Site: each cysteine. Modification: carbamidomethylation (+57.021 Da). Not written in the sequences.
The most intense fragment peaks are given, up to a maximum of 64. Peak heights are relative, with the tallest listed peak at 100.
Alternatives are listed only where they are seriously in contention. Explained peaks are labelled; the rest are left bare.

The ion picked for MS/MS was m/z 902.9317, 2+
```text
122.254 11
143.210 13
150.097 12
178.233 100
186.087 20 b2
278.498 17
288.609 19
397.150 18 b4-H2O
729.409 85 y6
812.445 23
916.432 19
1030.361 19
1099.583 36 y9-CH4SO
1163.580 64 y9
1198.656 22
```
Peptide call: GQDNQVTWM[Oxidation]PLEDKK (prob. 60%)

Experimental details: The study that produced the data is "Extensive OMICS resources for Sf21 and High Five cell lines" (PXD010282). Species in the dataset: Spodoptera frugiperda and Trichoplusia ni. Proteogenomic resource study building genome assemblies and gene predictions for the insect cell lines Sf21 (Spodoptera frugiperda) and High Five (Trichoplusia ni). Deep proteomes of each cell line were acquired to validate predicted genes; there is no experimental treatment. Conditions of this sample: strain: High Five; material: cells; extract: tryptic peptides, high pH reversed-phase prefractionated; method: MaxQuant Andromeda peak list, HCD FTMS. The digestion used trypsin. The peak lists were processed by MaxQuant, which moves fragments of known charge to their 1+ m/z.